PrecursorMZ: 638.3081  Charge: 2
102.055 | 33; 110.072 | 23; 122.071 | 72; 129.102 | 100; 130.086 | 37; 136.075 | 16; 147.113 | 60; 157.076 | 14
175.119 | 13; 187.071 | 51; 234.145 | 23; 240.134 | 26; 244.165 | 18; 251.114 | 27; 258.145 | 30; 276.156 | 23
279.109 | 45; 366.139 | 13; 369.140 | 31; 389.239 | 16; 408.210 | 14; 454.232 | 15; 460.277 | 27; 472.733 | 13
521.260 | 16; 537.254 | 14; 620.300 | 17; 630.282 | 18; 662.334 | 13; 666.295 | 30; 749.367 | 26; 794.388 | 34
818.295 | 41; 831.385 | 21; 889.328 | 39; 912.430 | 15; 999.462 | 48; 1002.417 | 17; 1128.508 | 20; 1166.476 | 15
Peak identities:
129.102: y1-H2O
147.113: y1
130.086: y1-NH3
794.388: y7
102.055: Imm-E
369.140: b4
666.295: y6
234.145: y2
537.254: y5
408.210: y4
Peptide call: (pyro)-QAGEIKEESSSK
Assignment confidence: 99%
Modified residues: cyclisation to pyroglutamate on the N-terminus
Calculated monoisotopic mass: 1274.5990 Da
Mass error: +2.1 ppm
Bonds covered: 7 of 11
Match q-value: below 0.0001
Order not fixed by the main ion series: Q1-E4

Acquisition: The sample was prepared from Drosophila melanogaster. Digestion: trypsin. The mass spectrometer used was Q Exactive, with HCD as the fragmentation method.